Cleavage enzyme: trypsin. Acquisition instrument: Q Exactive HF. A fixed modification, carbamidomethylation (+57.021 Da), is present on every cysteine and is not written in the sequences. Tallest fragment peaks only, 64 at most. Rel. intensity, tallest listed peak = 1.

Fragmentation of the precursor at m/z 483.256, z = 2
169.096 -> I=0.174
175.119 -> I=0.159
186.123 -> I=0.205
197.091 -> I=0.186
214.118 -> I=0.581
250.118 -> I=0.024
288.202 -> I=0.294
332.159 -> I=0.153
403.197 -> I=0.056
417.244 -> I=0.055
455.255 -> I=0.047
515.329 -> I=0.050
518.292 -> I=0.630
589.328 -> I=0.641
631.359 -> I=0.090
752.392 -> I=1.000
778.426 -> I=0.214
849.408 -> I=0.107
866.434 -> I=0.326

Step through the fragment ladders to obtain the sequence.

Converting the precursor at m/z 483.256 (2+) to neutral mass gives 964.497 Da.

y series read C-terminus first; origin at water plus a proton (19.018):
y1 175.119: +156.101 = R
y2 288.202: +113.083 = L/I
y3 417.244: +129.042 = E
y4 518.292: +101.048 = T
y5 589.328: +71.036 = A
y6 752.392: +163.064 = Y
y7 866.434: +114.042 = N
What remains between the final y ion and the whole peptide (MH+)? 99.07 = V

Peptide: VNYATELR | calculated mass: 964.498 Da. Telling L from I takes more than these masses.

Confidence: 99%
Peaks accounted for:
m/z 175.119: y1+
m/z 288.202: y2+
m/z 417.244: y3+
m/z 518.292: y4+
m/z 589.328: y5+
m/z 752.392: y6+
m/z 866.434: y7+
m/z 214.118: b2+
m/z 849.408: y7-NH3+
m/z 197.091: b2-NH3+
m/z 186.123: a2+